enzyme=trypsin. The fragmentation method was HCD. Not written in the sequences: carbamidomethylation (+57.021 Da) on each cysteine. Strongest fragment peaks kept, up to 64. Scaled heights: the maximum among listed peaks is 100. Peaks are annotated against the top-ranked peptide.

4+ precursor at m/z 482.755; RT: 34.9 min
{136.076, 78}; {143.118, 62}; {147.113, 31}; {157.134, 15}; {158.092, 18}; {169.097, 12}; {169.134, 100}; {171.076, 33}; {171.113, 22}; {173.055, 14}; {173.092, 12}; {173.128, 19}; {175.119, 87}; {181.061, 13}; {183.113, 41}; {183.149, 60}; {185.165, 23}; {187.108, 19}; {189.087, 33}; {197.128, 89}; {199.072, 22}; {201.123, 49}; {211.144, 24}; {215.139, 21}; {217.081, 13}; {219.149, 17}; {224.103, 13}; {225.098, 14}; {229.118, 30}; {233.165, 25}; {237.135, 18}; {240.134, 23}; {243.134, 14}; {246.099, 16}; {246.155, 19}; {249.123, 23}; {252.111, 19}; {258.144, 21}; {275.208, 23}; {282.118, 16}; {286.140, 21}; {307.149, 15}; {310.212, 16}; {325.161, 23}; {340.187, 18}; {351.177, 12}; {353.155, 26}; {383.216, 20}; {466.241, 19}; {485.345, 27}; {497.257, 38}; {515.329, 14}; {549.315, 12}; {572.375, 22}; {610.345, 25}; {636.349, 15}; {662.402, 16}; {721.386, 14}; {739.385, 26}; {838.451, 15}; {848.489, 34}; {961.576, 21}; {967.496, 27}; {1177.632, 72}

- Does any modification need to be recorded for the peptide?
  Modifications to report: none.

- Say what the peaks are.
  175.119,y1
1177.632,y10
201.123,a2
497.257,y4
229.118,b2
967.496,y8
353.155,AGSH internal
739.385,y6
610.345,y5
286.140,b3
258.144,a3
383.216,y3
246.155,y2
340.187,PIE internal
158.092,y1-NH3
282.118,GSH internal
838.451,y7

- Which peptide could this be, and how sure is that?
  LDGLAGSHPIEVEINHAR - 99%

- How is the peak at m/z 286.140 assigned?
  It is b3 at m/z 286.140: the first 3 residues (LDG), charge 1+.

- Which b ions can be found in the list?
  b2 and b3.

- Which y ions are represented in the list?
  y1, y2, y3, y4, y5, y6, y7, y8 and y10.